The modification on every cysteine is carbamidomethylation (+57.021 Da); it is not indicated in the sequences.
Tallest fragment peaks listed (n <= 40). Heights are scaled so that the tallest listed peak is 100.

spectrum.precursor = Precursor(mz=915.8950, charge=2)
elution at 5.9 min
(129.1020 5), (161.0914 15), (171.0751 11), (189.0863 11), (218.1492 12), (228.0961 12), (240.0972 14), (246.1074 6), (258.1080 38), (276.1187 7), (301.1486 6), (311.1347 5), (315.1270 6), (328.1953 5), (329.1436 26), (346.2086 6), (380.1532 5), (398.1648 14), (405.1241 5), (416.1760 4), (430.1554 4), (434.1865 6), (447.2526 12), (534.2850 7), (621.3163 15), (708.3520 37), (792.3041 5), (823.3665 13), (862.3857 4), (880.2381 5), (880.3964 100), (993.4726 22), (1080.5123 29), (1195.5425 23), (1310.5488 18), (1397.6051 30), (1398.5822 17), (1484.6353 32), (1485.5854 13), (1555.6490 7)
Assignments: 218.1492 y2, 346.2086 y3, 447.2526 y4, 534.2850 y5, 621.3163 y6, 708.3520 y7, 823.3665 y8, 880.3964 y9, 993.4726 y10, 1080.5123 y11, 1195.5425 y12, 1310.5488 y13, 1397.6051 y14, 1484.6353 y15, 1555.6490 y16, 189.0863 b2, 276.1187 b3, 434.1865 b5, 1485.5854 b16, 129.1020 y1-H2O, 328.1953 y3-H2O, 862.3857 y9-H2O, 171.0751 b2-H2O, 258.1080 b3-H2O, 329.1436 b4-H2O, 416.1760 b5-H2O, 161.0914 a2, 228.0961 int(SSA-H2O), 246.1074 int(SSA), 301.1486 int(TQA), 405.1241 int(SSDD)
Suggested sequence: TSSASSDDSLGDSSSTQAK (confidence 99%)
Modifications: none
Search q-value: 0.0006
Organism: Dictyostelium discoideum
Observed mass: 1829.775 Da

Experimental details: Species in the dataset: Dictyostelium discoideum and Salmonella enterica subsp. enterica serovar Typhimurium str. 14028S. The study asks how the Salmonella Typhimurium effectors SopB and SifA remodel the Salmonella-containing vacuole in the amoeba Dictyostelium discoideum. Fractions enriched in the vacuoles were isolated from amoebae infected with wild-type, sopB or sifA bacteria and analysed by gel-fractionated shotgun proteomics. Recorded for this sample: fraction: gel slice 2. The proteins underwent trypsin digestion. MS instrument: Q Exactive | fragmentation: HCD.